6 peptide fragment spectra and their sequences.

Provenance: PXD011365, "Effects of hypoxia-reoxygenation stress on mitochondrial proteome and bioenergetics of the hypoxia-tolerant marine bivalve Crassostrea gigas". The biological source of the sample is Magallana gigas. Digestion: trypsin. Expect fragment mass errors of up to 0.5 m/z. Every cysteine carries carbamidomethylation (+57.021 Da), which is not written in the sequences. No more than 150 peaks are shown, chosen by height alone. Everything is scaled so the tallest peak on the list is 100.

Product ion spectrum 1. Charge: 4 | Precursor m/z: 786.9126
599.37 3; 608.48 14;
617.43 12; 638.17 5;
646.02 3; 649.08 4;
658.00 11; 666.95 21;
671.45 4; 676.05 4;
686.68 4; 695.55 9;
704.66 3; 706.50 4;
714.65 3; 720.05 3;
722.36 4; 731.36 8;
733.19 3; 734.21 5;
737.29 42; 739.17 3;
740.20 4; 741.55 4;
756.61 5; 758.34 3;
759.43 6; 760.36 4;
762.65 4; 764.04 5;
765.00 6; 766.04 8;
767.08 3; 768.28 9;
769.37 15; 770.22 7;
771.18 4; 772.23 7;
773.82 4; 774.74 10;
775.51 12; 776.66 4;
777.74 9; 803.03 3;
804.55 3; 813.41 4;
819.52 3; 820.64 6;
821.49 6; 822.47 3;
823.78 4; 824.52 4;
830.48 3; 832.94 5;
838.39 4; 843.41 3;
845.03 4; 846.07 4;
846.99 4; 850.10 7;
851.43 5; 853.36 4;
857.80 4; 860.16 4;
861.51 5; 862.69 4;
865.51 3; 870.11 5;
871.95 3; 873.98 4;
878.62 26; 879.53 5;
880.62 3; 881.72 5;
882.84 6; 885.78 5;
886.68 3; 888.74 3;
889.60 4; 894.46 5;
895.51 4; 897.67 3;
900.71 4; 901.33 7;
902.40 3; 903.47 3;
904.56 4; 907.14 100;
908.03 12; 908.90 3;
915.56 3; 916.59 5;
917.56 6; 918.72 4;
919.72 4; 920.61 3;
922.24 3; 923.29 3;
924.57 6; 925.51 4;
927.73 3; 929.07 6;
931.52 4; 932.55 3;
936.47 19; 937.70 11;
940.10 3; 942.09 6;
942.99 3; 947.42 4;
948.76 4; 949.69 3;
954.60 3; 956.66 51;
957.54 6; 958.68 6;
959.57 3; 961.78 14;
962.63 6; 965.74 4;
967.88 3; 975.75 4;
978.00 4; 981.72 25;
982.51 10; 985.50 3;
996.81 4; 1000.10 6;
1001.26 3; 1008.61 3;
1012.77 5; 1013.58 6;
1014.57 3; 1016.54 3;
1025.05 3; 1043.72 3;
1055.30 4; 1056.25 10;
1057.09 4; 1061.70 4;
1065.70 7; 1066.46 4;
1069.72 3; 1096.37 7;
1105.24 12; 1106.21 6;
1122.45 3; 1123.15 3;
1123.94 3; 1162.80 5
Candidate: LHLQTEVDPSLVGGMTVTIGDKFIDMSLK (confident)
Modifications: none
Precursor mass error: -1.1 ppm
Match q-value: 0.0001
Stretches of unproven order: L1-V7, P9-L11, G14-D21, K22-K29
Labelled peaks:
y17++: 907.14
y18++: 956.66
y21+++: 737.29
y16++: 878.62
y8+: 981.72
b12++: 666.95
b8+: 936.47
b11++: 617.43
y21++: 1105.24
y22+++ or y14-H2O++: 775.51
b13++: 695.55
b7+: 821.49
b7+ iso1: 822.47

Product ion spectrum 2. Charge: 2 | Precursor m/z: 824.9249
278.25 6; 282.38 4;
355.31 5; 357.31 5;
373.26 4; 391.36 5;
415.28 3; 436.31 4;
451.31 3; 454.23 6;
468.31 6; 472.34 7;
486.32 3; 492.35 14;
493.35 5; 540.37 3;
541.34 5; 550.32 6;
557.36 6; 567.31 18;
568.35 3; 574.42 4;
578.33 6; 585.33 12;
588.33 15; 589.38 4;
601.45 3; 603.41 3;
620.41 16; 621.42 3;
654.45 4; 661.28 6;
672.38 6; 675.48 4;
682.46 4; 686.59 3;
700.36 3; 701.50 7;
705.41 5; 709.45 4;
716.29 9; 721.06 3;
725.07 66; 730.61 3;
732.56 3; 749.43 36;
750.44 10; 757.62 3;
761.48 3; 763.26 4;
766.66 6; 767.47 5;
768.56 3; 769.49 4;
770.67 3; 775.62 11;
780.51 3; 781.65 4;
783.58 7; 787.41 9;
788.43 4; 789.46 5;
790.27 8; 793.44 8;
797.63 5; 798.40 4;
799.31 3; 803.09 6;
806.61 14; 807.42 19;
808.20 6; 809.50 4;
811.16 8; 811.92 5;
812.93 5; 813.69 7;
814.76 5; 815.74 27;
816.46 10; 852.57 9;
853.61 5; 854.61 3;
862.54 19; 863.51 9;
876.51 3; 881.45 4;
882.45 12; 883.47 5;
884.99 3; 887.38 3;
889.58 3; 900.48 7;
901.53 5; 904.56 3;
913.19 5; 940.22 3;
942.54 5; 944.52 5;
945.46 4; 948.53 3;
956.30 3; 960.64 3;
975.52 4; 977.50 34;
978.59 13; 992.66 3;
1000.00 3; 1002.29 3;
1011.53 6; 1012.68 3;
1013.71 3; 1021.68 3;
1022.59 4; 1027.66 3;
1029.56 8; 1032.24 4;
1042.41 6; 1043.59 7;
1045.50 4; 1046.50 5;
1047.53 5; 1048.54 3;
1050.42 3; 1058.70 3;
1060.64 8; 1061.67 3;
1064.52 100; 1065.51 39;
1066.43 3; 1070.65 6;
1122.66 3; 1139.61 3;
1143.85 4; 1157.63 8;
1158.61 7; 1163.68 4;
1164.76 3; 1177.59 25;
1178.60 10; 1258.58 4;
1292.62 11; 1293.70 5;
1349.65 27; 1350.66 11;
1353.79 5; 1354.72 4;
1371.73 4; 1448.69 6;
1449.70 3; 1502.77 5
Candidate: VTVGDISDIEQTIMK (confident)
Modifications: none
Precursor mass error: -2.2 ppm
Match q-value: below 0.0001
Stretches of unproven order: none
Labelled peaks:
y9+: 1064.52
y13++: 725.07
y9+ iso1: 1065.51
y6+: 749.43
y8+: 977.50
y12+: 1349.65
parent-H2O++: 815.74
y10+: 1177.59
y7+: 862.54
b6-H2O+: 567.31
y5+: 620.41
y4+: 492.35
y8+ iso1: 978.59
b6+: 585.33
b9-H2O+: 882.45
y12+ iso1: 1350.66
y14++: 775.62
y11+: 1292.62
y10+ iso1: 1178.60
y6+ iso1: 750.44
b8+: 787.41
y7+ iso1: 863.51
b10+: 1029.56
b11+: 1157.63
b5+: 472.34
b9+: 900.48
b11+ iso1: 1158.61
b5-H2O+: 454.23
y13+: 1448.69
a6+: 557.36
b10-H2O+: 1011.53
y2+: 278.25
b7+: 672.38
y9-H2O+: 1046.50
y4+ iso1: 493.35
b14+: 1502.77
b13-H2O+: 1353.79
y11+ iso1: 1293.70
b9-H2O+ iso1: 883.47
b4+: 357.31
b12+: 1258.58
b13+: 1371.73
b7-H2O+: 654.45
y3-H2O+: 373.26
b8+ iso1: 788.43
b6-H2O+ iso1: 568.35
b10-H2O+ iso1: 1012.68
y5+ iso1: 621.42
y13+ iso1: 1449.70
b11-H2O+: 1139.61

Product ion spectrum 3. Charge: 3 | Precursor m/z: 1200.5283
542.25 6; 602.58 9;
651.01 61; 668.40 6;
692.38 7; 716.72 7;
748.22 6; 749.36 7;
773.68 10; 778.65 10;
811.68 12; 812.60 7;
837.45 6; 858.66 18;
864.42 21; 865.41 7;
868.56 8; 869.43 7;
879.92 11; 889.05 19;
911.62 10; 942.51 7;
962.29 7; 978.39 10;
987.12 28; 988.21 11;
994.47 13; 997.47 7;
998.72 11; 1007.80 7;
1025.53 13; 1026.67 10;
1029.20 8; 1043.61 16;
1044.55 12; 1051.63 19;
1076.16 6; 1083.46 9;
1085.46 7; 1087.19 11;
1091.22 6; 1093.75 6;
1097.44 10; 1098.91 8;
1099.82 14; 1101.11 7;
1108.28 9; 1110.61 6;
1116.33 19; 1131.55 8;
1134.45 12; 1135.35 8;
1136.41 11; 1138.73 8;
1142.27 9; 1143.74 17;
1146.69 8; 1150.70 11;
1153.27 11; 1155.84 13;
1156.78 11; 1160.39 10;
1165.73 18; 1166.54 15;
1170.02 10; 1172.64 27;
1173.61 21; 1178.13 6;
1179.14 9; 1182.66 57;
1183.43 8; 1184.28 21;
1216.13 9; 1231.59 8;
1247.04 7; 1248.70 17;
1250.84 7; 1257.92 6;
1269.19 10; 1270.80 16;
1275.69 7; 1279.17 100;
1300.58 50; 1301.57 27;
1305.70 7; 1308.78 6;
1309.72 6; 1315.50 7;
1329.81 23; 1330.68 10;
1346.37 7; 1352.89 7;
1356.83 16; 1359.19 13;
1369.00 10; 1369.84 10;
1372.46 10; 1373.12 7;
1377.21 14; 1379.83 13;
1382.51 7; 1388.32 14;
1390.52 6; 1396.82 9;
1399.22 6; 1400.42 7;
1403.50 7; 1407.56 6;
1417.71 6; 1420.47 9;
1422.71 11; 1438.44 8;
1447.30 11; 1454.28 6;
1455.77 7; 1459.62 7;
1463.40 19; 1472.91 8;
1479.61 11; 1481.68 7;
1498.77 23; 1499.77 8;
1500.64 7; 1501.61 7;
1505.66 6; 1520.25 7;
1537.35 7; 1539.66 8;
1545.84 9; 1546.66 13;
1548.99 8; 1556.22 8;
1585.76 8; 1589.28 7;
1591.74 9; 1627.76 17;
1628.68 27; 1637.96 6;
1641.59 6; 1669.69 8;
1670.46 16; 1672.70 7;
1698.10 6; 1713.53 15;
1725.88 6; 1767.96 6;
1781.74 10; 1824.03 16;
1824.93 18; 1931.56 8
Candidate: LGLGIDEDETPETQEPVTEDMPPLEGDEDDASR (fairly confident)
Modifications: none
Precursor mass error: +0.1 ppm
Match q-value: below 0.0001
Stretches of unproven order: L1-E9, P11-Q14, P16-V17, T18-E19, D20-M21, P23-E25, G26-D27, E28-S32
Labelled peaks:
y23++: 1279.17
y12++: 651.01
y12+: 1300.58
y18++: 987.12
y12+ iso1: 1301.57
b14+: 1498.77
y24++: 1329.81
y8+: 864.42
y19++: 1051.63
y16++: 889.05
b17+ iso1: 1824.93
b15+: 1627.76
b17+: 1824.03
b10+: 1043.61
b32++: 1713.53
b26-H2O++: 1388.32
b10-H2O+: 1025.53
y14+: 1546.66
b10+ iso1: 1044.55
b21++: 1150.70
b10-H2O+ iso1: 1026.67
y11++: 602.58
b14+ iso1: 1499.77
y8+ iso1: 865.41
b9+: 942.51
y6+: 692.38

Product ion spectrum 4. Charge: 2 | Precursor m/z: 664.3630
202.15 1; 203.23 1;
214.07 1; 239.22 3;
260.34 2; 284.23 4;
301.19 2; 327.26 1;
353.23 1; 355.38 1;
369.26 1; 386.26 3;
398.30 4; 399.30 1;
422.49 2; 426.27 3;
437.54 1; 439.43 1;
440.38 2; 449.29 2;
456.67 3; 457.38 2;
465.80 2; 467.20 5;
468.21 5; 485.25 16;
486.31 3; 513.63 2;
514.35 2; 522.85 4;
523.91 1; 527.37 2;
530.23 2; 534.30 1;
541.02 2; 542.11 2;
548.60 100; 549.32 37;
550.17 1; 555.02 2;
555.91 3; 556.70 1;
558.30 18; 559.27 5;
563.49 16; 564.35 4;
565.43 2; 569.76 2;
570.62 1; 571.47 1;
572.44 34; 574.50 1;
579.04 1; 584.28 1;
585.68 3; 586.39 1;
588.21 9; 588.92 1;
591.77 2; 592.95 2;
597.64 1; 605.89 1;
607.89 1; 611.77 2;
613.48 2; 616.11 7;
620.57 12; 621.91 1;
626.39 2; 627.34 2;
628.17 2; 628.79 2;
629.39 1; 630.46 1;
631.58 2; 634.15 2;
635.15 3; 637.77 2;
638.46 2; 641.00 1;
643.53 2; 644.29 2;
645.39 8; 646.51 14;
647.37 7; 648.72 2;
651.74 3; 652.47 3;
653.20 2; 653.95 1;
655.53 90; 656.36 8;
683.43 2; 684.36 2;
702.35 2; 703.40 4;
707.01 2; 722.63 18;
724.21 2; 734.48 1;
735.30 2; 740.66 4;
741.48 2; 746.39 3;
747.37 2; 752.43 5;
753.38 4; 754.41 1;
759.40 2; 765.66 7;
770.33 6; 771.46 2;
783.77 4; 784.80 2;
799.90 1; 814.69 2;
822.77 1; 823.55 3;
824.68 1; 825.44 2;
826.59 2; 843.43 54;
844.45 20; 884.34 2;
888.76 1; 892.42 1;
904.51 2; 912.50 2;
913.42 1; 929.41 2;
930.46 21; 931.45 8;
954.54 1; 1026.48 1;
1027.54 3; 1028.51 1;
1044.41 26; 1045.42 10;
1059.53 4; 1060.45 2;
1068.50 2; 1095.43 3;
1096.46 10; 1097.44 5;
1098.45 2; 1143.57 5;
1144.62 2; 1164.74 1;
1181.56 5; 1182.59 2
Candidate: ALVNSPTSPSNLK (confident)
Modifications: none
Precursor mass error: -2.2 ppm
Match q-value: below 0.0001
Stretches of unproven order: P9-L12
Labelled peaks:
parent-H2O++: 655.53
y8+: 843.43
y11++: 572.44
y10+: 1044.41
y9+: 930.46
y8+ iso1: 844.45
y5+: 558.30
y11-H2O++: 563.49
b5+: 485.25
y10+ iso1: 1045.42
y6+: 645.39
y9+ iso1: 931.45
b8+: 770.33
b5-H2O+: 467.20
y5+ iso1: 559.27
b8-H2O+: 752.43
b12+: 1181.56
y11+: 1143.57
b3+: 284.23
b4+: 398.30
y10-NH3+: 1027.54
y7+: 746.39
b5+ iso1: 486.31
b12+ iso1: 1182.59
y12++: 628.79
y6-H2O+: 627.34
y11+ iso1: 1144.62
y8-H2O+: 825.44
b7+: 683.43
b8+ iso1: 771.46
y10-NH3+ iso1: 1028.51
b4+ iso1: 399.30

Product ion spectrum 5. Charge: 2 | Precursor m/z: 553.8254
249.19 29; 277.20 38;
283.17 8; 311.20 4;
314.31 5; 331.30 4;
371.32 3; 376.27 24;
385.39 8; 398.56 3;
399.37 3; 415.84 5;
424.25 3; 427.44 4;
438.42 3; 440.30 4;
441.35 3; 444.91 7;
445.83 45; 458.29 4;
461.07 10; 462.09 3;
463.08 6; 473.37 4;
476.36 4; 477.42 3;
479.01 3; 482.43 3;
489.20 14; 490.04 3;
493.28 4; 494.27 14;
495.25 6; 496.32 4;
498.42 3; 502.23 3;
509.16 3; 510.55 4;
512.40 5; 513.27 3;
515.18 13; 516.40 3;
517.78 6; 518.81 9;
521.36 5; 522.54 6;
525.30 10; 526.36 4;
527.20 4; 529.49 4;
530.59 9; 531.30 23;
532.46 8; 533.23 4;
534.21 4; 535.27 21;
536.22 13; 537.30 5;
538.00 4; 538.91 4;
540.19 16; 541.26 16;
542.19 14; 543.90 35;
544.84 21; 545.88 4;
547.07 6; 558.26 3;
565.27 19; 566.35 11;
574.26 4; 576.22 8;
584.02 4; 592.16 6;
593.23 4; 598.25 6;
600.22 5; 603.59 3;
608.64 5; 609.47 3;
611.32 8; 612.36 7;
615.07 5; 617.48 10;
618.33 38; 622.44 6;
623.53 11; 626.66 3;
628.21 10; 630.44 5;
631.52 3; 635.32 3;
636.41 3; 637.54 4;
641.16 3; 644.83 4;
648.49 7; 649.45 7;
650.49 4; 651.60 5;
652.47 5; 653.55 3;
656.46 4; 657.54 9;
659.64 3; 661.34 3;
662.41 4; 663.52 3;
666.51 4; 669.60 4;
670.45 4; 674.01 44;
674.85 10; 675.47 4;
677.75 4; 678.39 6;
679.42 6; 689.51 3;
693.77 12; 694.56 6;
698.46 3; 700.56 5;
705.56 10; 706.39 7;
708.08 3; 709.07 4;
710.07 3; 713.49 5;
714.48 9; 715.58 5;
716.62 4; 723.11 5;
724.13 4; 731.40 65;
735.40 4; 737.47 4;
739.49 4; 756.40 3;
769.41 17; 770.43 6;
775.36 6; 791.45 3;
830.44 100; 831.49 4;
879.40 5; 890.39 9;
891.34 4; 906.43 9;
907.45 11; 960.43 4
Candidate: YLVISGDVLK (confident)
Modifications: none
Precursor mass error: -1.9 ppm
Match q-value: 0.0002
Stretches of unproven order: Y1-L2, G6-K10
Labelled peaks:
y8+: 830.44
y7+: 731.40
y6+: 618.33
b2+: 277.20
a2+: 249.19
b3+: 376.27
y5+: 531.30
b4+: 489.20
y5+ iso1: 532.46
y8+ iso1: 831.49
b4+ iso1: 490.04

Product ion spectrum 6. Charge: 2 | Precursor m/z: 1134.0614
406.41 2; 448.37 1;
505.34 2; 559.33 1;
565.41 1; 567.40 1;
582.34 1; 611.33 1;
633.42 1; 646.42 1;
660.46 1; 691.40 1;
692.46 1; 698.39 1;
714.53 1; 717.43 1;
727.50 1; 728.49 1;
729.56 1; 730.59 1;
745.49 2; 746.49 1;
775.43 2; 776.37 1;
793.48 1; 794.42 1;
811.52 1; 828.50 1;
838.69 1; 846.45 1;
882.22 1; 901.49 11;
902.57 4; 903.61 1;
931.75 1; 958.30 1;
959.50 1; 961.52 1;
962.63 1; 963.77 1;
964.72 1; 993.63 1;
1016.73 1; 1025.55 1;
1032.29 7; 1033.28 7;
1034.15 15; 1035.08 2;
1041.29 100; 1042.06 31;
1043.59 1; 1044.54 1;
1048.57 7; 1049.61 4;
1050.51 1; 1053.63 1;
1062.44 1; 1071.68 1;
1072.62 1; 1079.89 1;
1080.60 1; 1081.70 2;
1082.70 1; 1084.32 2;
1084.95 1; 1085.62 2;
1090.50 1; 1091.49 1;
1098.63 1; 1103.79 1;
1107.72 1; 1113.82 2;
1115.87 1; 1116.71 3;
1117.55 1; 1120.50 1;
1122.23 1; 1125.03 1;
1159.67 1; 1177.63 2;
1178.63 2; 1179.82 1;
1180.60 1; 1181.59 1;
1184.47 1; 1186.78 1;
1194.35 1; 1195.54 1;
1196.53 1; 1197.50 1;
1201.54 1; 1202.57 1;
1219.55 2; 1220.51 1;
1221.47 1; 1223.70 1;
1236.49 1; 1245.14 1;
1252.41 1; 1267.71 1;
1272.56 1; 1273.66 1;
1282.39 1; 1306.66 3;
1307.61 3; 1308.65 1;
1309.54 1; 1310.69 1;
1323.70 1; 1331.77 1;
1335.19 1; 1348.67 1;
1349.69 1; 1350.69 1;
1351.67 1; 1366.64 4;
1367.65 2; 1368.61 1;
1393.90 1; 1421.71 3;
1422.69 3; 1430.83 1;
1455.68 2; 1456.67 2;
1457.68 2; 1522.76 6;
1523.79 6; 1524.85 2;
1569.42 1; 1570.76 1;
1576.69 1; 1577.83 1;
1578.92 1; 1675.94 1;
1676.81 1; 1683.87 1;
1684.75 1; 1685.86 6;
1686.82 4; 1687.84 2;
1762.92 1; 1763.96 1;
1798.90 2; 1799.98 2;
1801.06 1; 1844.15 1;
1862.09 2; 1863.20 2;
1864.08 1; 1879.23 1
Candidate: VSPGQLYTDEEFPLWVAMGK (confident)
Modifications: none
Precursor mass error: +4.5 ppm
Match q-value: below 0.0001
Stretches of unproven order: V1-S2, P3-Q5, P13-V16, A17-K20
Labelled peaks:
y18++: 1041.29
y8+: 901.49
y9+: 1048.57
y13+: 1522.76
y13+ iso1: 1523.79
y14+: 1685.86
y14+ iso1: 1686.82
y8+ iso1: 902.57
y9+ iso1: 1049.61
b12+: 1366.64
y12+: 1421.71
y11+: 1306.66
y11+ iso1: 1307.61
b16+: 1862.09
b11+: 1219.55
b12+ iso1: 1367.65
y10+: 1177.63
y15+: 1798.90
y4+: 406.41
b7+: 745.49
y15+ iso1: 1799.98
y10+ iso1: 1178.63
b16+ iso1: 1863.20
b11+ iso1: 1220.51
b7+ iso1: 746.49